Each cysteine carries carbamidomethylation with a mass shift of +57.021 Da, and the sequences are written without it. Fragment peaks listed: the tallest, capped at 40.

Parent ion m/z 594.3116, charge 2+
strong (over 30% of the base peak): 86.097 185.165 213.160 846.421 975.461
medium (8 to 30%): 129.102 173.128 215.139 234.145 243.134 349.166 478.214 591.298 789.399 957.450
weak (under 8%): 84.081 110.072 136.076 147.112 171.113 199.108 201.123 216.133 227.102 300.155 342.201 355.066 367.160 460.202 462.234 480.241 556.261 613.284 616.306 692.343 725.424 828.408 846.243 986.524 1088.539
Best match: VLEGPTLEDSK (99%)
Modifications: none; Precursor error: +0.4 ppm; Matched intensity: 90%; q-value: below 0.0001; Order not shown by the fragments: none
Fragment matches:
84.08	immonium K-NH3
86.10	immonium L/I
129.10	y1-H2O
147.11	y1
171.11	int PT-CO
185.17	a2
199.11	int PT
213.16	b2
215.14	int TL
216.13	y2-H2O
234.15	y2
243.13	int LE
300.16	int LEG
342.20	b3
349.17	y3
460.20	y4-H2O
478.21	y4
556.26	int PTLED
591.30	y5
692.34	y6
789.40	y7
828.41	y8-H2O
846.42	y8
957.45	y9-H2O
975.46	y9
1088.54	y10

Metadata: The sample originates from Verticillium dahliae JR2. Peptides were produced with trypsin as the protease. Tandem mass spectra were obtained on Q Exactive HF. Fragment m/z values are singly charged equivalents where a charge could be assigned, and as recorded otherwise.